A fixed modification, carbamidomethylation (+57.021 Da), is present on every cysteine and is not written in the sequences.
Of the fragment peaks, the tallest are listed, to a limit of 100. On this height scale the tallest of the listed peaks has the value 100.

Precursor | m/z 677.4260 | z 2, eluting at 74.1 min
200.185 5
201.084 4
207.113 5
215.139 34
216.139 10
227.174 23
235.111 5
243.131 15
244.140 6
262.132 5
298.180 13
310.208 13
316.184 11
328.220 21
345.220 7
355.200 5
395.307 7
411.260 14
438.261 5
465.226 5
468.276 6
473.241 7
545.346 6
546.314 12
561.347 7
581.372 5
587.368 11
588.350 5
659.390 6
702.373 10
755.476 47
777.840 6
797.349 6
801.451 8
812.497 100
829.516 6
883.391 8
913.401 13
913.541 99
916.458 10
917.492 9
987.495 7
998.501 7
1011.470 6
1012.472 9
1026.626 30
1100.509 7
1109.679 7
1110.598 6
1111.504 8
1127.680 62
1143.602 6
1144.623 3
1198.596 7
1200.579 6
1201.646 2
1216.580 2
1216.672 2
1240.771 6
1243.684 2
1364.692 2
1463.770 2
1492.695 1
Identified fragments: 215.139 internal LT | 227.174 b2 | 310.208 b3-H2O | 316.184 internal TLT | 328.220 b3 | 345.220 y3 | 411.260 internal PLSI | 545.346 y5 | 581.372 b6-H2O | 755.476 y7 | 812.497 y8 | 913.541 y9 | 1026.626 y10 | 1109.679 y11-H2O | 1127.680 y11 | 1240.771 y12
ID: ILTLTGPLSIIGR
Match probability: 99%
Other candidates: none found
Modified residues: none | Molecular formula: C62H112N16O17 | Calculated mass: 1352.8391 Da | Intensity explained: 62% | Order not fixed by the main ion series: P7-L8, S9-I10, I11-R13

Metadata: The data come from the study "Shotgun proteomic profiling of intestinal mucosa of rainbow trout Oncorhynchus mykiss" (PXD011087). organism=Oncorhynchus mykiss. The sample: material: posterior intestinal mucosa; treatment: mock exposure (sterile tryptic soya broth); time: 3 days post exposure; extract: FASP tryptic digest. Enzyme used for proteolysis: trypsin. Tandem mass spectra were obtained on TripleTOF 5600.